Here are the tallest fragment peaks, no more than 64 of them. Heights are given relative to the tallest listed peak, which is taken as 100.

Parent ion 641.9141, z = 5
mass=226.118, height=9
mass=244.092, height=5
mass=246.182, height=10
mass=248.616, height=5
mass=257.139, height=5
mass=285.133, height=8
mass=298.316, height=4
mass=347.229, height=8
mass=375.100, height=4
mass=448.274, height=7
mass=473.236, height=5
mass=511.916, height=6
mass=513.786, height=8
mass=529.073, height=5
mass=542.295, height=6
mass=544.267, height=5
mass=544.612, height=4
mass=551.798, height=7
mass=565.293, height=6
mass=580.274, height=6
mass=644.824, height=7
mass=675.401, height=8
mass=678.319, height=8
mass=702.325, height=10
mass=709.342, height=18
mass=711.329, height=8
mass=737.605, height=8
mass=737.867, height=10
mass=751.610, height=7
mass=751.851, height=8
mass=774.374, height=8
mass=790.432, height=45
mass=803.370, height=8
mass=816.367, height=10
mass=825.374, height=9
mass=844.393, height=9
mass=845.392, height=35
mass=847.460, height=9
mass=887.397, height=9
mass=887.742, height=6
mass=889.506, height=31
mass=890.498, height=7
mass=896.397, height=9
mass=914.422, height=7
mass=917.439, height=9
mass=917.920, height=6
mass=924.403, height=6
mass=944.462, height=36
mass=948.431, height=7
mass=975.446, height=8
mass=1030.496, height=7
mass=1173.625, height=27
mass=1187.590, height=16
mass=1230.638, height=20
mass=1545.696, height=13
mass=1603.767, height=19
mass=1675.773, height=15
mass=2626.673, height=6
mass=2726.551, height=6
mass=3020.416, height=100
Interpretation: GKWERPFEVKDTEE[+57.0215]EDFHVDQVTTVK
Estimated confidence: 15%
Alternatives: GKWERPFEVKDTEEE[+57.0215]DFHVDQVTTVK, probability 15%; [+57.0215]-GKWERPFEVKDTEEEDFHVDQVTTVK, probability 5%; GKWERPFEVKDTE[+57.0215]EEDFHVDQVTTVK, probability 5%
Ion assignments, assuming the first:
mass=226.118, height=9 "n/a"
mass=244.092, height=5 "internal DQ"
mass=246.182, height=10 "y2"
mass=248.616, height=5 "n/a"
mass=257.139, height=5 "internal FH-CO"
mass=285.133, height=8 "internal FH"
mass=298.316, height=4 "n/a"
mass=347.229, height=8 "y3"
mass=375.100, height=4 "n/a"
mass=448.274, height=7 "y4"
mass=473.236, height=5 "y12+++"
mass=511.916, height=6 "n/a"
mass=513.786, height=8 "y9++"
mass=529.073, height=5 "n/a"
mass=542.295, height=6 "n/a"
mass=544.267, height=5 "n/a"
mass=544.612, height=4 "n/a"
mass=551.798, height=7 "n/a"
mass=565.293, height=6 "b9++"
mass=580.274, height=6 "n/a"
mass=644.824, height=7 "y11++"
mass=675.401, height=8 "y6"
mass=678.319, height=8 "b16+++"
mass=702.325, height=10 "n/a"
mass=709.342, height=18 "y12++"
mass=711.329, height=8 "n/a"
mass=737.605, height=8 "n/a"
mass=737.867, height=10 "n/a"
mass=751.610, height=7 "n/a"
mass=751.851, height=8 "n/a"
mass=774.374, height=8 "n/a"
mass=790.432, height=45 "y7"
mass=803.370, height=8 "n/a"
mass=816.367, height=10 "n/a"
mass=825.374, height=9 "n/a"
mass=844.393, height=9 "b20+++"
mass=845.392, height=35 "n/a"
mass=847.460, height=9 "n/a"
mass=887.397, height=9 "n/a"
mass=887.742, height=6 "n/a"
mass=889.506, height=31 "y8"
mass=890.498, height=7 "n/a"
mass=896.397, height=9 "n/a"
mass=914.422, height=7 "n/a"
mass=917.439, height=9 "y15++"
mass=917.920, height=6 "n/a"
mass=924.403, height=6 "n/a"
mass=944.462, height=36 "n/a"
mass=948.431, height=7 "n/a"
mass=975.446, height=8 "n/a"
mass=1030.496, height=7 "b8"
mass=1173.625, height=27 "y10"
mass=1187.590, height=16 "n/a"
mass=1230.638, height=20 "n/a"
mass=1545.696, height=13 "n/a"
mass=1603.767, height=19 "y13"
mass=1675.773, height=15 "n/a"
mass=2626.673, height=6 "n/a"
mass=2726.551, height=6 "n/a"
mass=3020.416, height=100 "y24"

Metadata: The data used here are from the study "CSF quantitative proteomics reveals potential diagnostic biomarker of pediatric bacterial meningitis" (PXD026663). The sample analysed here came from Homo sapiens. Recorded for this sample: material: cerebrospinal fluid. Digestion was done with trypsin. Data acquired on Q Exactive. Fragment peaks have been charge-reduced to 1+ wherever their charge could be determined.